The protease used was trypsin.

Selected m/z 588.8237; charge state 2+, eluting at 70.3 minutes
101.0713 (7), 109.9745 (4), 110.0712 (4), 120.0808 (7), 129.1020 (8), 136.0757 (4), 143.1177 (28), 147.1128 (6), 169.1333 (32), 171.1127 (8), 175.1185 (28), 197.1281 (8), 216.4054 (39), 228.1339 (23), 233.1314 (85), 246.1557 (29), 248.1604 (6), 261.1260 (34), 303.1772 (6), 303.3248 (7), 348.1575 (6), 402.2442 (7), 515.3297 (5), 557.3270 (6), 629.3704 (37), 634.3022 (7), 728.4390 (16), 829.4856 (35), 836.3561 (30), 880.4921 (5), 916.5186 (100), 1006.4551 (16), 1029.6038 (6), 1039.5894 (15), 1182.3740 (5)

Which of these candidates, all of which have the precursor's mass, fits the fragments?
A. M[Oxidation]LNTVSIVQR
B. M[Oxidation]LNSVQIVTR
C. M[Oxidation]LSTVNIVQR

Option: C; peptide: M[Oxidation]LSTVNIVQR.

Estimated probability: 99%
Peak identities: imm. Q (101.0713), y1 (175.1185), b2-CH4SO (197.1281), internal NI (228.1339), a2 (233.1314), b2 (261.1260), y2 (303.1772), b3 (348.1575), y3 (402.2442), y4 (515.3297), y5 (629.3704), y6 (728.4390), y7 (829.4856), y8 (916.5186), y9 (1029.6038)